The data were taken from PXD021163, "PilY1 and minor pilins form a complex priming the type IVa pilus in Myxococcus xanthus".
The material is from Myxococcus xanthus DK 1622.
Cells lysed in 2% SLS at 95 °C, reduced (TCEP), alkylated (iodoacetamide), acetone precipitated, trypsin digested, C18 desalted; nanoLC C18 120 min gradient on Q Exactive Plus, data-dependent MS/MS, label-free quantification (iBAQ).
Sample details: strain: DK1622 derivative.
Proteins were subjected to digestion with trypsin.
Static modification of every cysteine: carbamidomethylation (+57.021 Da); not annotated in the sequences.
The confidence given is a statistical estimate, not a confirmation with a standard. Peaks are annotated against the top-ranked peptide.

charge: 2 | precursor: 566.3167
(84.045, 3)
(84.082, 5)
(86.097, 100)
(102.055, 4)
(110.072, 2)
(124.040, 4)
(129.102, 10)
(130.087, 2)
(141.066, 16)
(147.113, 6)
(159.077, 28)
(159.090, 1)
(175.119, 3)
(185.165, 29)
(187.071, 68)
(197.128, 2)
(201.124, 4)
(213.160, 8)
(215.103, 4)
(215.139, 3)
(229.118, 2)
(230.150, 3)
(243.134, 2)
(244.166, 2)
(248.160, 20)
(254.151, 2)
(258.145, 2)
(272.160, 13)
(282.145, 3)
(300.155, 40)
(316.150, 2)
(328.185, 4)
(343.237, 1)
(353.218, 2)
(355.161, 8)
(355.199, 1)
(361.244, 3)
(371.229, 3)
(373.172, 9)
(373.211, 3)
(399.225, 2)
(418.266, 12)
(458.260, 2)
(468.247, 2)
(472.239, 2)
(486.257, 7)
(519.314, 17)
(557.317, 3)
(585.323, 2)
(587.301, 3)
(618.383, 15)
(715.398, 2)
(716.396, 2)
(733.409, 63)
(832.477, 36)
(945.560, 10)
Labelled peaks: 147.113: y1 +K; 248.160: y2 +T; 361.244: y3 +I; 418.266: y4 +G; 519.314: y5 +T; 618.383: y6 +V; 733.409: y7 +D; 832.477: y8 +V; 945.560: y9 +L; 187.071: b2 +GE; 300.155: b3 +L; 399.225: b4 +V; 129.102: y1-H2O; 130.087: y1-NH3; 230.150: y2-H2O; 343.237: y3-H2O; 715.398: y7-H2O; 282.145: b3-H2O; 159.077: a2; 272.160: a3; 371.229: a4; 185.165: internal LV-CO; 197.128: internal IT-H2O; 201.124: internal VT; 213.160: internal LV; 215.103: internal VD; 215.139: internal IT; 243.134: internal EL; 258.145: internal VTG; 316.150: internal DVT; 328.185: internal LVD; 373.172: internal DVTG; 373.211: internal TGIT; 84.045: E-H2O immonium; 84.082: K-NH3 immonium; 86.097: L/I immonium; 102.055: E immonium
Proposed sequence: GELVDVTGITK, confident, 99%
Elemental formula: C49H86N12O18
Calculated mass: 1130.6183 Da
Precursor mass error: +0.5 ppm
Bond coverage: 9 of 10
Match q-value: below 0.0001
Order not fixed by the main ion series: G1-E2